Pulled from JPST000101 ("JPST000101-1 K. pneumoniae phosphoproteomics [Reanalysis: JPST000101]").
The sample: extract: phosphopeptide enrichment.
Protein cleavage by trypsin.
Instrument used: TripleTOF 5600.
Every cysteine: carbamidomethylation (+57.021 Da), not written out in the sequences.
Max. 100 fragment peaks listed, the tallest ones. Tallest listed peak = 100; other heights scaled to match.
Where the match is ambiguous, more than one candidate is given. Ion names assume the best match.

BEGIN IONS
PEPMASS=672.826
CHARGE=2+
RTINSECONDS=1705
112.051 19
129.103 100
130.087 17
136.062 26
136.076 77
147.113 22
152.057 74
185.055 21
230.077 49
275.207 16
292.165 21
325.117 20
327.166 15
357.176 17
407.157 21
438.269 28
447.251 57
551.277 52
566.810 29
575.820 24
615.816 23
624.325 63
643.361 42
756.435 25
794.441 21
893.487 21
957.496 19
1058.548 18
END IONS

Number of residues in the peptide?
Its length is 11 residues.

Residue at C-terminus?
Lysine, symbol K.

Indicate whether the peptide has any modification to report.
No, there is none to report.

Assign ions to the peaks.
y1 +K (147.113), y2 +K (275.207), y3 +Y (438.269), y6 +NEI (794.441), y7 +Y (957.496), y8 +T (1058.548), b2 +DN (230.077), y1-H2O (129.103), y1-NH3 (130.087), int. NEI (357.176), int. YNE (407.157), imm(Y) (136.076)

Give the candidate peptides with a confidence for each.
DNGTYNEIYKK
Confidence in the match: very strong

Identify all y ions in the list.
y1, y2, y3, y6, y7 and y8.